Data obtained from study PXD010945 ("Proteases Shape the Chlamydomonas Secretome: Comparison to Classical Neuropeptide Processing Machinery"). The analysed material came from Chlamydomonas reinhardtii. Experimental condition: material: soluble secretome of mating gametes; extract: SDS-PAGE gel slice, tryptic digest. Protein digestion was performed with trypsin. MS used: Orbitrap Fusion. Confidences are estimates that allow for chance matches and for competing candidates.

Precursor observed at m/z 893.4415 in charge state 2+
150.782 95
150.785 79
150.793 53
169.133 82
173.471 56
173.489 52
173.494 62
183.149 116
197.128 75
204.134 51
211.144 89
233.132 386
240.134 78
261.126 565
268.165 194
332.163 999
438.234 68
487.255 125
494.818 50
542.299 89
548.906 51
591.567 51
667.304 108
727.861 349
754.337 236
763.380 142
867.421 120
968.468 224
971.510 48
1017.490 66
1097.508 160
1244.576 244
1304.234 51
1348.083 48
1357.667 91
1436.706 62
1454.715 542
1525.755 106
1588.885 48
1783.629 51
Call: M[Oxidation]IAPLFETLSNDYAGK
Posterior probability: 99%
Modified residues: oxidation on M1
Chemical formula: C80H124N18O26S
Monoisotopic mass: 1784.8655 Da
Matched intensity: 83%
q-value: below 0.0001
Fragment annotation: 204.13 [y2+], 438.23 [y4+], 667.30 [y6+], 754.34 [y7+], 867.42 [y8+], 968.47 [y9+], 1097.51 [y10+], 1244.58 [y11+], 1357.67 [y12+], 1454.72 [y13+], 727.86 [y13++], 1525.76 [y14+], 763.38 [y14++], 261.13 [b2+], 332.16 [b3+], 542.30 [b5+], 1436.71 [y13-H2O+], 197.13 [b2-CH4SO+], 268.17 [b3-CH4SO+], 233.13 [a2+], 183.15 [internal PL-CO], 211.14 [internal PL], 487.26 [internal PLFE]